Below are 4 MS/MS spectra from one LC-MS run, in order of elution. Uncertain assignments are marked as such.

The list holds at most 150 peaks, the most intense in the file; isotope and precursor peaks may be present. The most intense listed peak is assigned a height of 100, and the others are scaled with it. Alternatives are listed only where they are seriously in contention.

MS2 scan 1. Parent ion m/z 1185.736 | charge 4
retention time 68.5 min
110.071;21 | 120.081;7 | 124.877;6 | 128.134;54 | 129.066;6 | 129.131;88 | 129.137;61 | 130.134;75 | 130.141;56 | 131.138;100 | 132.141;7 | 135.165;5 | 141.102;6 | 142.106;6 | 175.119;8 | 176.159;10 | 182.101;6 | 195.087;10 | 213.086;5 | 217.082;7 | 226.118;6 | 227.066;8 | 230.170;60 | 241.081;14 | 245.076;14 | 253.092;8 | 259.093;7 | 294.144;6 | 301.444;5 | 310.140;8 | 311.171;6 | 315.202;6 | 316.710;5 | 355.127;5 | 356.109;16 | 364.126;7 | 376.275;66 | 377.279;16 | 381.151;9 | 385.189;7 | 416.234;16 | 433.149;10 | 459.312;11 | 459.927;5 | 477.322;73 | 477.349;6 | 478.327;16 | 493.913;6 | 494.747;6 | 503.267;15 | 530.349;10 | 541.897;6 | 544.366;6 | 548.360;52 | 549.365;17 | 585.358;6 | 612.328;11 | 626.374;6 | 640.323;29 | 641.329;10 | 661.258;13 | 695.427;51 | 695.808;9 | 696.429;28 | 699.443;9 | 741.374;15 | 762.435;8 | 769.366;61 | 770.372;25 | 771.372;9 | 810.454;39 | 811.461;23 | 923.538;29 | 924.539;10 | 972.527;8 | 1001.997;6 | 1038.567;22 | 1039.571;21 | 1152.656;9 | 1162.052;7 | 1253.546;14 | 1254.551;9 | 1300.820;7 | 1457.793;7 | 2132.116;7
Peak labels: 376.275 -> y1, 477.322 -> y2, 548.360 -> y3, 695.427 -> y4, 810.454 -> y5, 923.538 -> y6, 1038.567 -> y7, 416.234 -> b2, 503.267 -> b3, 640.323 -> b4, 769.366 -> b5, 385.189 -> b5++, 1253.546 -> b9, 695.808 -> b10++, 459.312 -> y2-H2O, 530.349 -> y3-H2O, 612.328 -> a4, 741.374 -> a5, 129.066 -> GA internal, 195.087 -> HG internal, 217.082 -> ES internal, 227.066 -> ED-H2O internal, 241.081 -> EE-H2O internal, 245.076 -> ED internal, 259.093 -> EE internal, 110.071 -> immonium H, 120.081 -> immonium F, 230.170 -> cleaved tag, 128.134 -> reporter ion, 129.131 -> reporter ion, 129.137 -> reporter ion, 130.134 -> reporter ion, 130.141 -> reporter ion, 131.138 -> reporter ion, 132.141 -> reporter ion isotope, 377.279 -> y1 isotope, 478.327 -> y2 isotope, 549.365 -> y3 isotope, 641.329 -> b4 isotope, 696.429 -> y4 isotope, 770.372 -> b5 isotope, 771.372 -> b5 2nd isotope, 811.461 -> y5 isotope, 924.539 -> y6 isotope, 1039.571 -> y7 isotope, 1254.551 -> b9 isotope
Top hit: [+229.1629]-GESHEPEEEHGTEES[+79.9663]TGDADGAEEDASSNQS[+79.9663]LDLDFATK[+229.1629] selected as M+1
Confidence in the match: very low, 10%
Alternative assignments: [+229.1629]-GESHEPEEEHGTEESTGDADGAEEDAS[+79.9663]SNQS[+79.9663]LDLDFATK[+229.1629] selected as M+1 - very low, 5%; [+229.1629]-GESHEPEEEHGTEESTGDADGAEEDASS[+79.9663]NQS[+79.9663]LDLDFATK[+229.1629] selected as M+1 - very low, 5%; [+229.1629]-GESHEPEEEHGTEES[+79.9663]TGDADGAEEDASS[+79.9663]NQSLDLDFATK[+229.1629] selected as M+1 - very low, 5%
Observed mass: 4738.915 Da (M+1 peak)

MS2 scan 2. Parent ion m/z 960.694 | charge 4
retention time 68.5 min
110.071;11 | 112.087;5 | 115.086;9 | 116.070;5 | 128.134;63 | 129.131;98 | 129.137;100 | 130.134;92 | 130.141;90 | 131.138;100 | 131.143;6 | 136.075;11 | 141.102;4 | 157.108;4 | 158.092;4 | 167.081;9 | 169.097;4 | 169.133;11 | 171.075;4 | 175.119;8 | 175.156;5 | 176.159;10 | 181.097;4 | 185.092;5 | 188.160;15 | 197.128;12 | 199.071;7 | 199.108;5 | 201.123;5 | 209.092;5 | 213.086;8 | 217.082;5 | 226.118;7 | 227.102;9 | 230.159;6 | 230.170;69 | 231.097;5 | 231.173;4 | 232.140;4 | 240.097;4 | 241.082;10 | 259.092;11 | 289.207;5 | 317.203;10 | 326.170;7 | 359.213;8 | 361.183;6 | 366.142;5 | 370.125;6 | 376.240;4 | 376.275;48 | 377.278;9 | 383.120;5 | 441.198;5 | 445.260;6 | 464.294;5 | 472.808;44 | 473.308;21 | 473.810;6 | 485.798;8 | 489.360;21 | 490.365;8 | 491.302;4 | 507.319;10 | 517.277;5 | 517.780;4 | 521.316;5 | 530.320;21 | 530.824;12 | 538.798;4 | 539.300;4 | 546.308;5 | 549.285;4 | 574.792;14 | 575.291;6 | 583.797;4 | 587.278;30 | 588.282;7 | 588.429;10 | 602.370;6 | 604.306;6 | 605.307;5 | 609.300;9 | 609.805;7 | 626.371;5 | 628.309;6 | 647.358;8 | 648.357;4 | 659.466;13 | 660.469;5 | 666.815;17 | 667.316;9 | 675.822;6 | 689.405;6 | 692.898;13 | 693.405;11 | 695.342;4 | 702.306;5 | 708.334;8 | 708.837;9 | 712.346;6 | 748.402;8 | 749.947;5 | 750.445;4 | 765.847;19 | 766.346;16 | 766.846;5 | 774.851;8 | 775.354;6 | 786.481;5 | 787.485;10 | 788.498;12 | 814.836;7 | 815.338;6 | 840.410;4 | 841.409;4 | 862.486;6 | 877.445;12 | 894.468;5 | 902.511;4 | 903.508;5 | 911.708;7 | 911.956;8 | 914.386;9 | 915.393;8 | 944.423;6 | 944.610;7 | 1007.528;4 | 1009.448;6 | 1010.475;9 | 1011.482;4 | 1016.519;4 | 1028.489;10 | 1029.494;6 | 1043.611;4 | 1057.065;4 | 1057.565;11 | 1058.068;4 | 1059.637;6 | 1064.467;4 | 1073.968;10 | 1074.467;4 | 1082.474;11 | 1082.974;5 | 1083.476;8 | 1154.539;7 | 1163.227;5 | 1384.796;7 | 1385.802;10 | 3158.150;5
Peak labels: 376.275 -> y1, 489.360 -> y2, 588.429 -> y3, 659.466 -> y4, 788.498 -> y5, 944.610 -> y6, 472.808 -> y6++, 1059.637 -> y7, 530.320 -> y7++, 1384.796 -> y10, 692.898 -> y10++, 1007.528 -> y15++, 1057.065 -> y16++, 317.203 -> b1, 445.260 -> b2, 546.308 -> b3, 647.358 -> b4, 748.402 -> b5, 877.445 -> b6, 517.277 -> b7++, 574.792 -> b8++, 464.294 -> y6-NH3++, 521.316 -> y7-H2O++, 1016.519 -> b7-NH3, 609.300 -> b9-H3PO4++, 666.815 -> b10-H3PO4++, 814.836 -> b12-H3PO4++, 289.207 -> a1, 326.170 -> PVE internal, 441.198 -> PVEN[+0.9840] internal, 112.087 -> immonium R-NH3, 230.170 -> cleaved tag, 128.134 -> reporter ion, 129.131 -> reporter ion, 129.137 -> reporter ion, 130.134 -> reporter ion, 130.141 -> reporter ion, 131.138 -> reporter ion, 131.143 -> reporter ion, 231.173 -> cleaved tag isotope, 377.278 -> y1 isotope, 473.308 -> y6++ isotope, 473.810 -> y6++ 2nd isotope, 490.365 -> y2 isotope, 517.780 -> b7++ isotope, 530.824 -> y7++ isotope, 575.291 -> b8++ isotope, 609.805 -> b9-H3PO4++ isotope, 648.357 -> b4 isotope, 660.469 -> y4 isotope, 667.316 -> b10-H3PO4++ isotope, 693.405 -> y10++ isotope, 815.338 -> b12-H3PO4++ isotope, 1057.565 -> y16++ isotope, 1058.068 -> y16++ 2nd isotope, 1385.802 -> y10 isotope
Top hit: [+229.1629]-SQTTTERDS[+79.9663]DT[+79.9663]DVEEEELPVEN[+0.9840]REAVLK[+229.1629] selected as M+1
Confidence in the match: high, 90%
Theoretical neutral mass: 3837.7488 Da; Share of listed intensity explained: 63%; Taxon: Homo sapiens; Observed mass: 3838.747 Da (M+1 peak)

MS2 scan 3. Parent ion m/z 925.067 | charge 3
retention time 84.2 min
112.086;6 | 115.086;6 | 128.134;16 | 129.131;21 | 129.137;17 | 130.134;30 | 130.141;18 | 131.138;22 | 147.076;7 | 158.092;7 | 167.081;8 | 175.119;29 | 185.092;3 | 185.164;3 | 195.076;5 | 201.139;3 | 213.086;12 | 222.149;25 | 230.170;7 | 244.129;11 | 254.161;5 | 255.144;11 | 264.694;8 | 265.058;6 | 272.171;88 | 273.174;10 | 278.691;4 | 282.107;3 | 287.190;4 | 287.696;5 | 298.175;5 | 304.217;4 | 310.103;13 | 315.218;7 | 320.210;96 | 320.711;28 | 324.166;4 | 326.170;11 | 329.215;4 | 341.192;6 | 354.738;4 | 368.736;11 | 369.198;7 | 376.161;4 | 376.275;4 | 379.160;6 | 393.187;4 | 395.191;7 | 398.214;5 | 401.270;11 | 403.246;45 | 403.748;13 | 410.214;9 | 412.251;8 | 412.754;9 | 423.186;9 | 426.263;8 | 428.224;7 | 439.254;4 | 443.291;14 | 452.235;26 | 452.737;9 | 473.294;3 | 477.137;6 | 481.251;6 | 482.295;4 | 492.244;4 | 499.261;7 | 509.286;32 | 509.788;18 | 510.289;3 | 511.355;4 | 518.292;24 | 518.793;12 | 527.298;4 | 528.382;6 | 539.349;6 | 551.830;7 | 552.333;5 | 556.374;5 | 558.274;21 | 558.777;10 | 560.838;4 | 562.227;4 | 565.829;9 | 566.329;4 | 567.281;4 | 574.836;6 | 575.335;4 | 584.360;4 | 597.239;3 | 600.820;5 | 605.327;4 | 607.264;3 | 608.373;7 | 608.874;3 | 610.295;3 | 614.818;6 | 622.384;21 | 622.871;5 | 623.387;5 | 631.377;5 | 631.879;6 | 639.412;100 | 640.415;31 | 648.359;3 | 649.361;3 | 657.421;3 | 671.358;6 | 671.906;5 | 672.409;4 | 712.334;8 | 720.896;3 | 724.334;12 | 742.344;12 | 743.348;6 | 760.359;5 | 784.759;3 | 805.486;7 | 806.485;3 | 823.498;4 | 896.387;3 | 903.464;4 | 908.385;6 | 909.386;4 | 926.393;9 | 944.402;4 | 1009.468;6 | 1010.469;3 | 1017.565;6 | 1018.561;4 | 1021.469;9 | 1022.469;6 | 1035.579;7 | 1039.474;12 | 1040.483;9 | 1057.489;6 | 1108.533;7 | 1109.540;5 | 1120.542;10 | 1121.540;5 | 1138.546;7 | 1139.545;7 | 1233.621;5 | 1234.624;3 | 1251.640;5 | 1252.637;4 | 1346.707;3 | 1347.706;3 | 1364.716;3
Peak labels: 175.119 -> y1, 272.171 -> y2, 597.239 -> y5, 287.190 -> b1, 443.291 -> b2, 222.149 -> b2++, 556.374 -> b3, 278.691 -> b3++, 369.198 -> b4++, 607.264 -> b8++, 158.092 -> y1-NH3, 254.161 -> y2-H2O, 255.144 -> y2-NH3, 341.192 -> y3-H3PO4, 428.224 -> y4-H3PO4, 499.261 -> y5-H3PO4, 742.344 -> y7-H3PO4, 426.263 -> b2-NH3, 539.349 -> b3-NH3, 639.412 -> b4-H3PO4, 320.210 -> b4-H3PO4++, 368.736 -> b5-H3PO4++, 903.464 -> b6-H3PO4, 452.235 -> b6-H3PO4++, 558.274 -> b8-H3PO4++, 614.818 -> b9-H3PO4++, 671.358 -> b10-H3PO4++, 720.896 -> b11-H3PO4++, 528.382 -> a3, 185.092 -> PD-CO internal, 213.086 -> PD internal, 265.058 -> PS[+79.9663] internal, 326.170 -> PDI internal, 439.254 -> PDII internal, 477.137 -> PS[+79.9663]PD internal, 112.086 -> immonium R-NH3, 230.170 -> cleaved tag, 128.134 -> reporter ion, 129.131 -> reporter ion, 129.137 -> reporter ion, 130.134 -> reporter ion, 130.141 -> reporter ion, 131.138 -> reporter ion, 273.174 -> y2 isotope, 320.711 -> b4-H3PO4++ isotope, 452.737 -> b6-H3PO4++ isotope, 558.777 -> b8-H3PO4++ isotope, 640.415 -> b4-H3PO4 isotope, 743.348 -> y7-H3PO4 isotope
Top hit: [+229.1629]-GRLT[+79.9663]PS[+79.9663]PDIIVLS[+79.9663]DNEASS[+79.9663]PR
Confidence in the match: very high, 98%
Theoretical neutral mass: 2772.1778 Da; Share of listed intensity explained: 54%; Taxon: Homo sapiens; Observed mass: 2772.179 Da

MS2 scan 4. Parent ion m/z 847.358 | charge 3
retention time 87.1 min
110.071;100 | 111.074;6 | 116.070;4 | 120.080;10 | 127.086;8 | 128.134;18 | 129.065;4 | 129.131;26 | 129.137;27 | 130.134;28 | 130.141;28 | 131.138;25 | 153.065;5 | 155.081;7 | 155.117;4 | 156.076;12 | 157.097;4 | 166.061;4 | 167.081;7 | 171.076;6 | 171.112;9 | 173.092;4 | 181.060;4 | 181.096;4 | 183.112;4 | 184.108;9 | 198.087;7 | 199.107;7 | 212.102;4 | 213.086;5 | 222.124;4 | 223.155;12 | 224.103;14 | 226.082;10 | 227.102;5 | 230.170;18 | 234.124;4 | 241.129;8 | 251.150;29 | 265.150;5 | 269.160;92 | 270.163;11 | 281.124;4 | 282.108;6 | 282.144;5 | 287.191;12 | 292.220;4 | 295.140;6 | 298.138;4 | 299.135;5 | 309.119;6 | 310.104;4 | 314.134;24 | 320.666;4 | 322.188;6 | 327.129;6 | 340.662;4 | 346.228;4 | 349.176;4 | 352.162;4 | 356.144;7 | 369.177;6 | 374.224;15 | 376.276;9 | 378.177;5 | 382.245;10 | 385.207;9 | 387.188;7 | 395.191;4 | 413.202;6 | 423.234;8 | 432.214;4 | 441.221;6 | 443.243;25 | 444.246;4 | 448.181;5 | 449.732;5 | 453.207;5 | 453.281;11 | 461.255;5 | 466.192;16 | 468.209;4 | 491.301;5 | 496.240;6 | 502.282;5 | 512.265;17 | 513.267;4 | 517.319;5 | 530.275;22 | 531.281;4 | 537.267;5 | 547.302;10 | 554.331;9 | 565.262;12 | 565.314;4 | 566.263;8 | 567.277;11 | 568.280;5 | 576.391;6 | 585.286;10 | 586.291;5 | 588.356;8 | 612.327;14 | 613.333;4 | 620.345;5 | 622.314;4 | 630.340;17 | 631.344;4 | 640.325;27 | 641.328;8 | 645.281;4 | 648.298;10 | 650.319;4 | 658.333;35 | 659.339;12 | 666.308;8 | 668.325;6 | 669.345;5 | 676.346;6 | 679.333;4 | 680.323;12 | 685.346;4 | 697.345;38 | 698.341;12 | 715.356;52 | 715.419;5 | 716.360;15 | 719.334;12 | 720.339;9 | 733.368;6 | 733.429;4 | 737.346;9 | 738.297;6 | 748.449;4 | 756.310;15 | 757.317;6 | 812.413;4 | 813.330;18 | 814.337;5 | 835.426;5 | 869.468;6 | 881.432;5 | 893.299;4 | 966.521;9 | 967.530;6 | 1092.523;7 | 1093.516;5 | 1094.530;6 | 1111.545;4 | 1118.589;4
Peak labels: 269.160 -> y2, 382.245 -> y3, 453.281 -> y4, 554.331 -> y5, 869.468 -> y8, 966.521 -> y9, 287.191 -> b1, 374.224 -> b2, 461.255 -> b3, 756.310 -> b5, 813.330 -> b6, 251.150 -> y2-H2O, 565.262 -> y10-H2O++, 443.243 -> b3-H2O, 530.275 -> b4-H3PO4, 658.333 -> b5-H3PO4, 738.297 -> b5-H2O, 715.356 -> b6-H3PO4, 812.413 -> b7-H3PO4, 346.228 -> a2, 314.134 -> PTD internal, 322.188 -> AIH internal, 387.188 -> DVTA internal, 413.202 -> PTDV internal, 423.234 -> TAIH internal, 585.286 -> PTDVTA internal, 110.071 -> immonium H, 230.170 -> cleaved tag, 128.134 -> reporter ion, 129.131 -> reporter ion, 129.137 -> reporter ion, 130.134 -> reporter ion, 130.141 -> reporter ion, 131.138 -> reporter ion, 111.074 -> immonium H isotope, 270.163 -> y2 isotope, 444.246 -> b3-H2O isotope, 531.281 -> b4-H3PO4 isotope, 586.291 -> PTDVTA internal isotope, 659.339 -> b5-H3PO4 isotope, 716.360 -> b6-H3PO4 isotope, 757.317 -> b5 isotope, 814.337 -> b6 isotope, 967.530 -> y9 isotope
Top hit: [+229.1629]-GSSS[+79.9663]QGPSQTS[+79.9663]T[+79.9663]PTDVTAIHL
Confidence in the match: very low, 20%
Alternative assignments: [+229.1629]-GSSS[+79.9663]QGPSQT[+79.9663]ST[+79.9663]PTDVTAIHL - very low, 20%; [+229.1629]-GSSS[+79.9663]QGPS[+79.9663]QTST[+79.9663]PTDVTAIHL - very low, 15%; [+229.1629]-GSS[+79.9663]SQGPSQTS[+79.9663]T[+79.9663]PTDVTAIHL - very low, 5%
Observed mass: 2539.052 Da

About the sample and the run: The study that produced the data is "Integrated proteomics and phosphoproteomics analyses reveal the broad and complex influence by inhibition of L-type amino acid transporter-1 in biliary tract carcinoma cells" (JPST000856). The biological source of the sample is Homo sapiens. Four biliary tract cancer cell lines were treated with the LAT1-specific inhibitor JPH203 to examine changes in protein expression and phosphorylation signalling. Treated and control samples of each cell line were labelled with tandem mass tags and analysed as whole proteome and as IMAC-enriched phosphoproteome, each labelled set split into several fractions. Experimental condition: strain: KKU-100; material: biliary tract cancer cells; extract: IMAC phosphopeptide enrichment. Peptides were produced with trypsin as the protease. Acquisition instrument: Q Exactive.